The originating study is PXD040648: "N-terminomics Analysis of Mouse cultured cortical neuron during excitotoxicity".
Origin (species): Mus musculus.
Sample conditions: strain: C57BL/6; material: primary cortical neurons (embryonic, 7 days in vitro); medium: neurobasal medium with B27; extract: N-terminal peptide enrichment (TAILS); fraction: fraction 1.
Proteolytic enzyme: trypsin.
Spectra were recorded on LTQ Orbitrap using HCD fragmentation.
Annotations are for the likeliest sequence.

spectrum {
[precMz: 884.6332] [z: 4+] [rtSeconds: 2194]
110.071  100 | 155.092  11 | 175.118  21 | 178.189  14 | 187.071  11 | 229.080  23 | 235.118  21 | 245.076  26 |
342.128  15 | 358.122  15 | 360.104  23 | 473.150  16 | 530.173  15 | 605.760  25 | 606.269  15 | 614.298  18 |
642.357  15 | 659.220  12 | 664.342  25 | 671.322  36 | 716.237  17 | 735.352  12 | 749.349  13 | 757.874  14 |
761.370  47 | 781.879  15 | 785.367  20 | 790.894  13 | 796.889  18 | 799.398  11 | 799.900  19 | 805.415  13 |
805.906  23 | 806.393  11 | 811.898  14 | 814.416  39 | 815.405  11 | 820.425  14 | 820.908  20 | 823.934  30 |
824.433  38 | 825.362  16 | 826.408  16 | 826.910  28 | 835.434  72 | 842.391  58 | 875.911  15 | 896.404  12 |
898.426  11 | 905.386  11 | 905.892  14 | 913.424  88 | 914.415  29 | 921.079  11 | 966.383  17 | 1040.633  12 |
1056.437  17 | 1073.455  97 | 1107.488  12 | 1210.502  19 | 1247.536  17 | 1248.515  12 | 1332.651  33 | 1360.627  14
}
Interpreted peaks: no ion series assigned
Putative peptide: unidentified
Measured neutral mass: 3534.504 Da